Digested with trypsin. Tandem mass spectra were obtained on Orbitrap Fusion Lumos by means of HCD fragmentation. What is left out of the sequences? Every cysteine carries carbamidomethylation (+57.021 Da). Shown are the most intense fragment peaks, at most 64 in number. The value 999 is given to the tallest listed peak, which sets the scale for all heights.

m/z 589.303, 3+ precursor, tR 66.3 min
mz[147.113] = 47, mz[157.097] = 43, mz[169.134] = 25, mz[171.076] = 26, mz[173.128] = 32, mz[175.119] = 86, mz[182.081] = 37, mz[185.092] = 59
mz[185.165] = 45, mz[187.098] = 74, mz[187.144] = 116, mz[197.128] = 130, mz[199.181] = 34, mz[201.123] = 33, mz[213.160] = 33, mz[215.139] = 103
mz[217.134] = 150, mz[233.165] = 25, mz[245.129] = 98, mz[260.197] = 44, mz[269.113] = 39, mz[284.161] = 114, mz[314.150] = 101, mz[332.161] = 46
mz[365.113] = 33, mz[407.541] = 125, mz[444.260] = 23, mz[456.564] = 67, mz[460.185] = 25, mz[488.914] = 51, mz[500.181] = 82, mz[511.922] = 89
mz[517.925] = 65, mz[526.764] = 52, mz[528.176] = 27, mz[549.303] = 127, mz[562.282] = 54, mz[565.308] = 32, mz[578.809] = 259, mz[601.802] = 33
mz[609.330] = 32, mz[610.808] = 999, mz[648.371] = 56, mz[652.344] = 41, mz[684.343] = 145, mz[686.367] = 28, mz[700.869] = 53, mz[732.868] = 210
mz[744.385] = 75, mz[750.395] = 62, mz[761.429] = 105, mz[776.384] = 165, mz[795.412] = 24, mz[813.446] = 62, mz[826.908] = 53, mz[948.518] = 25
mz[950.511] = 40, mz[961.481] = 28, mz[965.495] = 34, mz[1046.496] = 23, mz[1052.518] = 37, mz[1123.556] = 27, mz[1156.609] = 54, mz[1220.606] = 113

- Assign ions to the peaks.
  175.119 is y1, 565.308 is y4, 761.429 is y6, 965.495 is y8, 1052.518 is y9, 526.764 is y9^2, 1123.556 is y10, 562.282 is y10^2, 1220.606 is y11, 610.808 is y11^2, 684.343 is y12^2, 732.868 is y13^2, 488.914 is y13^3, 776.384 is y14^2, 517.925 is y14^3, 826.908 is y15^2, 215.139 is b2, 1156.609 is y11-64, 578.809 is y11-64^2, 601.802 is y11-18^2, 652.344 is y12-64^2, 700.869 is y13-64^2, 744.385 is y14-64^2, 197.128 is b2-18, 284.161 is b3-18, 187.144 is a2, 157.097 is internal SP-28, 185.092 is internal SP, 217.134 is internal PF-28, 245.129 is internal PF, 314.150 is internal SPF-18, 332.161 is internal SPF, 460.185 is internal PASGM[Oxidation]

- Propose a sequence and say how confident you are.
    LTSPFPASGM[Oxidation]PVKFDR [99%]